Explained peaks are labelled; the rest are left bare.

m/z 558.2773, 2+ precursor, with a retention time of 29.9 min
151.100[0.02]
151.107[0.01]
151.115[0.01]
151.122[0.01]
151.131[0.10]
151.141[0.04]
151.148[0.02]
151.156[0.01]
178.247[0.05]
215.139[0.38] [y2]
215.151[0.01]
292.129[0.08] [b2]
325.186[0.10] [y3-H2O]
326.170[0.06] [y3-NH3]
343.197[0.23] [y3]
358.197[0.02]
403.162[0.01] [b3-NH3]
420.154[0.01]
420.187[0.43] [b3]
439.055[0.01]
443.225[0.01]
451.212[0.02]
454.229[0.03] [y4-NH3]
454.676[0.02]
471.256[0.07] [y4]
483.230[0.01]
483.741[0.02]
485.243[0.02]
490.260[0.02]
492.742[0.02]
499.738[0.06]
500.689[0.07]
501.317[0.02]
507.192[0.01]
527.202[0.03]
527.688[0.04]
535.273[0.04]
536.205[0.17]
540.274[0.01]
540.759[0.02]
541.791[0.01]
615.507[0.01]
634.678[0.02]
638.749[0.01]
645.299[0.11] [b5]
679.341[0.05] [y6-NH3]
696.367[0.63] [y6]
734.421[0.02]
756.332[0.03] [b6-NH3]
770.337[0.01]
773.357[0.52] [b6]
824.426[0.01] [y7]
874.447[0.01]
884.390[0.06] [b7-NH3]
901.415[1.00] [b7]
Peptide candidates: {"YQQPQQQPV": 0.99}
PTMs: none | Calculated mass: 1114.5407 Da | Explained intensity: 79% | Bonds covered: 5 of 8 | From protein: LIM and SH3 domain protein 1 (LASP1, Q14847) | Protein positions: 171-179

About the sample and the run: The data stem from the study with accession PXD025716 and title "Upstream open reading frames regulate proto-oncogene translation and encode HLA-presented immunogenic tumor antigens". The sample under study is from Homo sapiens. Conditions of this sample: material: CD34-enriched hematopoietic progenitor cells from mobilized blood; clinical group: benign (no hematological malignancy); extract: HLA class I peptides (W6/32 immunoaffinity); method: nano-LC-MS/MS, Orbitrap Fusion Lumos, CID, positive. Data were acquired on peptides that had not been treated with a protease. Ions fragmented via CID.